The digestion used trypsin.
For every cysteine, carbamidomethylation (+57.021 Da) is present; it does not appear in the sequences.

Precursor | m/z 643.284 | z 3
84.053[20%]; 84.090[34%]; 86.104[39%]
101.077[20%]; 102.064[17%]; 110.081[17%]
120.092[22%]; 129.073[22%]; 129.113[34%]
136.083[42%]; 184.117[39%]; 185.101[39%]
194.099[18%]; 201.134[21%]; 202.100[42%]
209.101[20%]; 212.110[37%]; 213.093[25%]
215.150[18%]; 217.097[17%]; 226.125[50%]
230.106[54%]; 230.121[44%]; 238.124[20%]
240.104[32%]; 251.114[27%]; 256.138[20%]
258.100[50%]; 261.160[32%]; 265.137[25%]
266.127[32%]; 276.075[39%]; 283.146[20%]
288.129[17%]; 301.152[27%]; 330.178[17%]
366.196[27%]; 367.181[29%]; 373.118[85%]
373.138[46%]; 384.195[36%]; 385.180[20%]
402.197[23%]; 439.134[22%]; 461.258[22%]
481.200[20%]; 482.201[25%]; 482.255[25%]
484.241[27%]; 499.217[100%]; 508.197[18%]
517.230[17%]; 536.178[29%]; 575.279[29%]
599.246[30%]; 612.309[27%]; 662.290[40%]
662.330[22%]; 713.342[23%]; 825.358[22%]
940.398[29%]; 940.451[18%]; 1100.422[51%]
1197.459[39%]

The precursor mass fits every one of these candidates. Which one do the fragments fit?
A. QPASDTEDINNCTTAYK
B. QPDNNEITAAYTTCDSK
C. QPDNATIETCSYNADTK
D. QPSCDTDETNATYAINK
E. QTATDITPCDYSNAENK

The peptide is QTATDITPCDYSNAENK (E). The b and y ions that match come to 2 for A, 0 for B, 0 for C, 1 for D and 9 for E.

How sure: 99%
Peak labels: 261.16 -> y2, 283.15 -> b3-H2O, 301.15 -> b3, 373.12 -> internal PCD, 402.20 -> b4, 499.22 -> b5-H2O, 517.23 -> b5, 536.18 -> internal PCDY, 575.28 -> y5, 599.25 -> y10²⁺, 612.31 -> b6-H2O, 713.34 -> b7-H2O, 825.36 -> y7, 940.40 -> y8, 1100.42 -> y9